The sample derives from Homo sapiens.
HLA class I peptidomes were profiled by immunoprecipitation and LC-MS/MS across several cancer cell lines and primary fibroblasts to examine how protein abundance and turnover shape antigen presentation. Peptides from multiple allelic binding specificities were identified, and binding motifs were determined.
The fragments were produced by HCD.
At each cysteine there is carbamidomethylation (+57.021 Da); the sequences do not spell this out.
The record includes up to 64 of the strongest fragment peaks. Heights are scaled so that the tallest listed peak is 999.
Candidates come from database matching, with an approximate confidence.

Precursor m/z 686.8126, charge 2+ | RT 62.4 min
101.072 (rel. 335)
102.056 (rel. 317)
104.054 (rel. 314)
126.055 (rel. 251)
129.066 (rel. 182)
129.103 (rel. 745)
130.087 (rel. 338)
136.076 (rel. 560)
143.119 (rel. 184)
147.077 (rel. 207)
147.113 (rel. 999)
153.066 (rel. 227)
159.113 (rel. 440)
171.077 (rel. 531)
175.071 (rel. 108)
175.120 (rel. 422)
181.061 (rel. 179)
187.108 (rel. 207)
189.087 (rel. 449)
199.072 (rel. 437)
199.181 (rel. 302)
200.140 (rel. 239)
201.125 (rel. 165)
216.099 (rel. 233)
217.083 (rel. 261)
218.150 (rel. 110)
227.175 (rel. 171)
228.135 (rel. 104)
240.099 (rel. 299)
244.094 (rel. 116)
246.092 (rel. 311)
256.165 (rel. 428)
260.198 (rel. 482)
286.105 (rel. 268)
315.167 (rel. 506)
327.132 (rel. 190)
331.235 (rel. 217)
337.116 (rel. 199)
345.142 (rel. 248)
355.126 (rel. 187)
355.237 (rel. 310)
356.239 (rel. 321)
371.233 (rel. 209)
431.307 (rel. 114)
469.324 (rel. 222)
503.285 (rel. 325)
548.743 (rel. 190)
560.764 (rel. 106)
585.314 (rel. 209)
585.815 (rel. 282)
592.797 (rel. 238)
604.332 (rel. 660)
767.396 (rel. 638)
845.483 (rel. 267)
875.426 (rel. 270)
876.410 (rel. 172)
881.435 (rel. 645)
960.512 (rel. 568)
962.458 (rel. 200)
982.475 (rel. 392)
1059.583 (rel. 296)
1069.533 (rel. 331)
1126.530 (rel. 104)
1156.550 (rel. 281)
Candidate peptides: {"Q(deam)SSSTNYTNELK": "98%"}
Chemical formula: C56H89N15O25 | Precursor mass error: -3.5 ppm | Matched intensity: 41% | Bonds covered: 7 of 11 | From protein: LIM domain and actin-binding protein 1 (LIMA1, Q9UHB6) | Residues: 281-292 | Measured neutral mass: 1371.611 Da | Residues the ladder does not order: Q1-S2, S3-T5, N9-E10
Assignments:
102.056	a1
129.103	y1-H2O
130.087	y1-NH3
136.076	imm. Y
147.113	y1
189.087	a2
199.072	b2-H2O
217.083	b2
260.198	y2
286.105	b3-H2O
327.132	TNE-H2O internal
345.142	TNE internal
371.233	y3-H2O
503.285	y4
604.332	y5
767.396	y6
881.435	y7
1156.550	y10